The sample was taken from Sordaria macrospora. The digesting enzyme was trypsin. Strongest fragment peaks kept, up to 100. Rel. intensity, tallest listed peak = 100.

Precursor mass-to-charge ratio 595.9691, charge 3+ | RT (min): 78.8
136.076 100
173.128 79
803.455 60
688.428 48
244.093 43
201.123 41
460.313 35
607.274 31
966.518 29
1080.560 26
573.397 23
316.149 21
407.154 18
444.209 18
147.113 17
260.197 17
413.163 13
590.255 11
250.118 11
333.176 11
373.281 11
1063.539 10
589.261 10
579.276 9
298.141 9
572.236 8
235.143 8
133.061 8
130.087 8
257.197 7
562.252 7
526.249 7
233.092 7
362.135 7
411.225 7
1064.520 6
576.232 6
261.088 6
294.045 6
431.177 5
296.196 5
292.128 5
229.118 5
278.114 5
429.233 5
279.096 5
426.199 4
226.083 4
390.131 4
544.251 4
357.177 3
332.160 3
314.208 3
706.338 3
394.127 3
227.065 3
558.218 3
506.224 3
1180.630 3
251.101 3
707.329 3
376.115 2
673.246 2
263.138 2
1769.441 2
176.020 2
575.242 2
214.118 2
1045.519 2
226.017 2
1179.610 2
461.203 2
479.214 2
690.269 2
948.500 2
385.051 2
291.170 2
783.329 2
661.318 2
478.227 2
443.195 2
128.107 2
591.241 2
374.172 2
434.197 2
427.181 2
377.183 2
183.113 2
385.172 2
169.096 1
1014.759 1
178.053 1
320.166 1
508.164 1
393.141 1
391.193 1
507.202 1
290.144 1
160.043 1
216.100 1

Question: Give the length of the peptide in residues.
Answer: 15 amino acid residues.

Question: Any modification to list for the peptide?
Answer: No modification to report.

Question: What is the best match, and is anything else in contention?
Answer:
1. SLDQYVNYDDLSLLK (confidence 0.99)

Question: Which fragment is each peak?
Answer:
* 147.113 = y1
* 260.197 = y2
* 373.281 = y3
* 460.313 = y4
* 573.397 = y5
* 688.428 = y6
* 803.455 = y7
* 966.518 = y8
* 1080.560 = y9
* 201.123 = b2
* 316.149 = b3
* 444.209 = b4
* 607.274 = b5
* 706.338 = b6
* 130.087 = y1-NH3
* 948.500 = y8-H2O
* 1063.539 = y9-NH3
* 183.113 = b2-H2O
* 298.141 = b3-H2O
* 426.199 = b4-H2O
* 427.181 = b4-NH3
* 589.261 = b5-H2O
* 173.128 = a2
* 579.276 = a5
* 214.118 = VN internal
* 216.100 = DQ-CO internal
* 229.118 = LD internal
* 235.143 = YV-CO internal
* 244.093 = DQ internal
* 250.118 = NY-CO internal
* 251.101 = YD-CO internal
* 263.138 = YV internal
* 278.114 = NY internal
* 279.096 = YD internal
* 292.128 = QY internal
* 296.196 = LSL-H2O internal
* 314.208 = LSL internal
* 357.177 = LDQ internal
* 377.183 = YVN internal
* 393.141 = NYD internal
* 394.127 = YDD internal
* 407.154 = DQY internal
* 429.233 = DLSL internal
* 431.177 = DDLS internal
* 506.224 = DQYV internal
* 136.076 = immonium Y